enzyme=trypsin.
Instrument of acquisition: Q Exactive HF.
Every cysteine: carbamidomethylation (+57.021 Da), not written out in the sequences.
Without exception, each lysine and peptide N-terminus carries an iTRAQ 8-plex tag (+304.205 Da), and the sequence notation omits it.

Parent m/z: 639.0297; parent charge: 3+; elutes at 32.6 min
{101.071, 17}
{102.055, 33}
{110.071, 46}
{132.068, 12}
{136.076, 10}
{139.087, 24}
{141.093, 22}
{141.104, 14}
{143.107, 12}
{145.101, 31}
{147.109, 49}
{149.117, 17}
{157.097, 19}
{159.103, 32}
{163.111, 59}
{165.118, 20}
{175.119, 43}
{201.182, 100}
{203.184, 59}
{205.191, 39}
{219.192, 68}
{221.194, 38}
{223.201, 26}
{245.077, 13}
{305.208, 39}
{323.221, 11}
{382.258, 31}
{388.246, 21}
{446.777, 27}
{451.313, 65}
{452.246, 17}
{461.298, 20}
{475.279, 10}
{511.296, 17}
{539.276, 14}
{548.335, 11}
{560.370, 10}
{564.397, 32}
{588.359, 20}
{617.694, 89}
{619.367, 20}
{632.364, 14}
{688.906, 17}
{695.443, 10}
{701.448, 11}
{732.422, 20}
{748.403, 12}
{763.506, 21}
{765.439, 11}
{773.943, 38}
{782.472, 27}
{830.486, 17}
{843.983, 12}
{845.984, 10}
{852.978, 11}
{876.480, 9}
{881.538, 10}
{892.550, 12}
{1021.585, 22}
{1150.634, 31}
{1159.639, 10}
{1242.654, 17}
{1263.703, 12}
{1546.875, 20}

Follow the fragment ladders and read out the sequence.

A neutral mass of 1914.067 Da follows from the precursor at m/z 639.0297 with charge 3+.

The y-ion series, read from the C-terminus, with a start of 19.018 (water plus a proton):
y1 175.119: +156.101 = R
y(n) 763.506: +588.387 = a gap consistent with K(+304.21) + R
y(n) 892.550: +129.044 = E
y(n) 1021.585: +129.035 = E
y(n) 1150.634: +129.049 = E
y(n) 1263.703: +113.069 = L/I
Difference between MH+ and the last y ion: 651.37 = a gap, not read here

Here is the b series, read from the N-terminus and starting from a proton (1.007):
b1 452.246: +451.239 = M(+15.99) with the terminal +304.21
b2 539.276: +87.030 = S
b4 765.439: +226.163 = a mass that would fit L/I + L/I

Across the two ladders, b 539.276 to the complement of y 1263.703: 113.10 = L/I

These singly charged ions give only part of the sequence: M[+15.9949]SLLEEE{588.387}R. Each L may be isoleucine.

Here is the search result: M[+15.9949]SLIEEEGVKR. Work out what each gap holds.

- GVK[+304.2054]: calculated 588.390, observed 588.387
Its calculated mass is 1914.071 Da, and the precursor gives 1914.067.

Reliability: 99%
Annotated peaks: 617.694 = parent-CH4SO+++, 175.119 = y1, 102.055 = imm E, 382.258 = y4++, 1150.634 = y7, 446.777 = y5++, 1021.585 = y6, 763.506 = y4, 588.359 = b3-CH4SO, 732.422 = y10++, 511.296 = y6++, 688.906 = y9++, 452.246 = b1, 830.486 = b5-CH4SO, 539.276 = b2, 632.364 = y8++, 1263.703 = y8, 892.550 = y5, 765.439 = b4, 701.448 = b4-CH4SO, 475.279 = b2-CH4SO, 876.480 = b5-H2O